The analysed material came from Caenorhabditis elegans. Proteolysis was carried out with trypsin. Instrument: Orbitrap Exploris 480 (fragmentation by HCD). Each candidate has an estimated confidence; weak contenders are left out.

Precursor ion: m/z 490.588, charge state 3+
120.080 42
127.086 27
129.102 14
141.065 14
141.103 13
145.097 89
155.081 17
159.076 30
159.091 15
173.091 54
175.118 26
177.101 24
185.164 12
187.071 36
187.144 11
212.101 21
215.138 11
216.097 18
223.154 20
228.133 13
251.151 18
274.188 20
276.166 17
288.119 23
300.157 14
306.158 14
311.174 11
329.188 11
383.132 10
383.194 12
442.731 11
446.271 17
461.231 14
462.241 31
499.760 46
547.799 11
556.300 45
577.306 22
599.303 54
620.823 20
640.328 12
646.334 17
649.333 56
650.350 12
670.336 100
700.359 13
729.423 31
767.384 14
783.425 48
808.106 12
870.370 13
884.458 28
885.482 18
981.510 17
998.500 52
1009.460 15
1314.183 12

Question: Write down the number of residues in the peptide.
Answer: 13 amino acid residues.

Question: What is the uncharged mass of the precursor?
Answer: Applying (m/z − 1.00728) × 3 yields 1468.742 Da.

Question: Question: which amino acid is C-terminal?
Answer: R, that is, arginine.

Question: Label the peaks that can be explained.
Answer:
175.118,y1
276.166,y2
462.241,y3
599.303,y4
300.157,y4^2+
670.336,y5
783.425,y6
884.458,y7
998.500,y8
499.760,y8^2+
556.300,y9^2+
620.823,y10^2+
649.333,y11^2+
173.091,b2
640.328,y11-H2O^2+
155.081,b2-H2O
212.101,b3-H2O
145.097,a2
141.065,int. TG-H2O
159.076,int. TG
187.071,int. GE
187.144,int. TL-CO
215.138,int. TL
216.097,int. NT
228.133,int. IN
288.119,int. TGE
159.091,W immonium

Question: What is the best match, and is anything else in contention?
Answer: ATGEINTLAHWTR
Confidence: 99%
Other candidates: none in contention

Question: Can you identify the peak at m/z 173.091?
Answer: At m/z 173.091 the ion is b2, which denotes the first 2 residues (AT), charge 1+.

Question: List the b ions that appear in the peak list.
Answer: b2.